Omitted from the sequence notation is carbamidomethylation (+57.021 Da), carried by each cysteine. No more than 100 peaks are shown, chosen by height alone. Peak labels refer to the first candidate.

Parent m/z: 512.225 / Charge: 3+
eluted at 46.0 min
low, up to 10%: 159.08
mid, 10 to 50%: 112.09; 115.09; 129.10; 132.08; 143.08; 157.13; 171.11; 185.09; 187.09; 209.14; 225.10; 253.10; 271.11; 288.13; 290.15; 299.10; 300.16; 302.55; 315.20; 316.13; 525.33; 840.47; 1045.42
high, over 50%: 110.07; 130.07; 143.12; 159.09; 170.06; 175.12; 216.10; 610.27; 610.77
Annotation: 175.12 (y1); 290.15 (y2); 610.27 (y10 2+); 316.13 (b2); 288.13 (a2); 112.09 (immonium R-NH3); 159.09 (immonium W); 610.77 (y10 2+ isotope)
Suggested sequence: WEPSMEEAERDR, fairly confident
Modified residues: none
Share of listed intensity explained: 34%
Backbone bonds with an ion: 3 of 11
Observed mass: 1533.653 Da
Residues the ladder does not order: W1-E2, P3-R10

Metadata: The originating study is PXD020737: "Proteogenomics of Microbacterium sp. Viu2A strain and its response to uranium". The sample is from Microbacterium sp. Conditions of this sample: strain: Viu2A. enzyme=trypsin. Mass spectrometer: Q Exactive HF.